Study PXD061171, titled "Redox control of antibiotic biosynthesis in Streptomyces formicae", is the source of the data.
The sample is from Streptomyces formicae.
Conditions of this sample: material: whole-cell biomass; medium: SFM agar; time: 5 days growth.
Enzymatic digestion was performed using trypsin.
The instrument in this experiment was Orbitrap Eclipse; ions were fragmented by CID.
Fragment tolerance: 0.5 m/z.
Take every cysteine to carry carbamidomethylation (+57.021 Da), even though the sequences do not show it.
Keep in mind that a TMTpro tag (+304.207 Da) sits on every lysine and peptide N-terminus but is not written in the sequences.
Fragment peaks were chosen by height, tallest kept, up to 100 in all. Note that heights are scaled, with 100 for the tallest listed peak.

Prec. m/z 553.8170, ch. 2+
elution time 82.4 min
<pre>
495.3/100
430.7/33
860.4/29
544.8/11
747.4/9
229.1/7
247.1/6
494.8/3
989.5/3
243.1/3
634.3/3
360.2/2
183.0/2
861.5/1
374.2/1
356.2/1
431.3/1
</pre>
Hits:
1. EAELLEV, probability 99%
Modified residues: only the fixed ones; Formula: C43[13C]7H84N8[15N]2O17; Theoretical neutral mass: 1105.6191 Da; Bonds covered: 4 of 6; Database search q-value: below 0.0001
Peak identities: [(247.1, "y2"), (360.2, "y3"), (634.3, "b3"), (747.4, "b4"), (860.4, "b5"), (989.5, "b6"), (229.1, "y2-H2O"), (544.8, "p-H2O++"), (861.5, "b5 iso1")]